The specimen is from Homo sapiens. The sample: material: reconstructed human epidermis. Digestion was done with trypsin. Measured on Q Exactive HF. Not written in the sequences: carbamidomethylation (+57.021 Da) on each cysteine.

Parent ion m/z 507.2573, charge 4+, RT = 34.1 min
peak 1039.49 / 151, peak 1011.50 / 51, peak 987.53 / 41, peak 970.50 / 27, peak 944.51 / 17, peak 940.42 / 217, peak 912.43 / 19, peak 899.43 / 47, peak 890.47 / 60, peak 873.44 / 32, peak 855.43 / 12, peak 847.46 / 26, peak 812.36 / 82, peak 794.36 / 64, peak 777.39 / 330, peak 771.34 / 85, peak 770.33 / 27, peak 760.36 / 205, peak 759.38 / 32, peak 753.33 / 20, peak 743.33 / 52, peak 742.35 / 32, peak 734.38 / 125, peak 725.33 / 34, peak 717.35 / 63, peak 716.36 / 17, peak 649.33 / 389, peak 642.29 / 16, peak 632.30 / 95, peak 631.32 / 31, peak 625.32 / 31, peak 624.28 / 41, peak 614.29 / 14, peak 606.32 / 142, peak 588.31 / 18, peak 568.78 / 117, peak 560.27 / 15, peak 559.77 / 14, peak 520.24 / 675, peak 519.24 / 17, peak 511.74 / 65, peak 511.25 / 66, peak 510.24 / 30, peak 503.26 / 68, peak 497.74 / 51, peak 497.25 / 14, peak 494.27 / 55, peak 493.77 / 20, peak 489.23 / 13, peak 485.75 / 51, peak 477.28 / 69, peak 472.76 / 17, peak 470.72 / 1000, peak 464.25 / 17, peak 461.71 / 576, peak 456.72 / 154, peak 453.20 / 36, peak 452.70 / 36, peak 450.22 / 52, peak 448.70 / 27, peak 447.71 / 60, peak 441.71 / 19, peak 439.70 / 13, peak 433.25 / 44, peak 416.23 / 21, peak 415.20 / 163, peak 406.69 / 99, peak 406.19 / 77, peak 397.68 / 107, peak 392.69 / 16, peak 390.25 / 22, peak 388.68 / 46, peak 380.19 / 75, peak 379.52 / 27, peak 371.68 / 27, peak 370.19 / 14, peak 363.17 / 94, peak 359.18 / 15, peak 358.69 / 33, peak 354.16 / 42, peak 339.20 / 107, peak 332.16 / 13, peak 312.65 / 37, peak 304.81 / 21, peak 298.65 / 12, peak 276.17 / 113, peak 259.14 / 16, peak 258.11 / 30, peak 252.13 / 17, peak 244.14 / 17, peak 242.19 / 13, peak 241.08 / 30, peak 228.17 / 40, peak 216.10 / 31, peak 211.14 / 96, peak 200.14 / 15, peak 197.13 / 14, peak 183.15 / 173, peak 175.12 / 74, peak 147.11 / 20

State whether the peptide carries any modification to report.
Yes: citrullination on R15.

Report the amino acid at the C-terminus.
Arginine, written R.

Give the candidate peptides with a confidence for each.
SRHENTSQVPLQESR[+0.9840]TR, probability 0.90

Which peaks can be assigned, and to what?
mz,ion
175.12,y1
276.17,y2
433.25,y3
649.33,y5
777.39,y6
890.47,y7
987.53,y8
494.27,y8++
244.14,b2
510.24,b4
624.28,b5
312.65,b5++
725.33,b6
363.17,b6++
812.36,b7
406.69,b7++
940.42,b8
470.72,b8++
1039.49,b9
520.24,b9++
568.78,b10++
379.52,b10+++
625.32,b11++
259.14,y2-NH3
416.23,y3-NH3
503.26,y4-NH3
252.13,y4-NH3++
631.32,y5-H2O
632.30,y5-NH3
759.38,y6-H2O
760.36,y6-NH3
380.19,y6-H2O++
873.44,y7-NH3
970.50,y8-NH3
485.75,y8-NH3++
354.16,b6-H2O++
794.36,b7-H2O
397.68,b7-H2O++
461.71,b8-H2O++
511.25,b9-H2O++
511.74,b9-NH3++
559.77,b10-H2O++
560.27,b10-NH3++
912.43,a8
1011.50,a9
183.15,int PL-CO
197.13,int VP
211.14,int PL
216.10,int NT
258.11,int QE
339.20,int PLQ

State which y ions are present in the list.
y1, y2, y3, y5, y6, y7 and y8.

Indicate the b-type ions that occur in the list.
b2, b4, b5, b6, b7, b8, b9, b10 and b11.

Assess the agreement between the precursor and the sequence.
Calculated m/z: 507.2570; error: +0.6 ppm.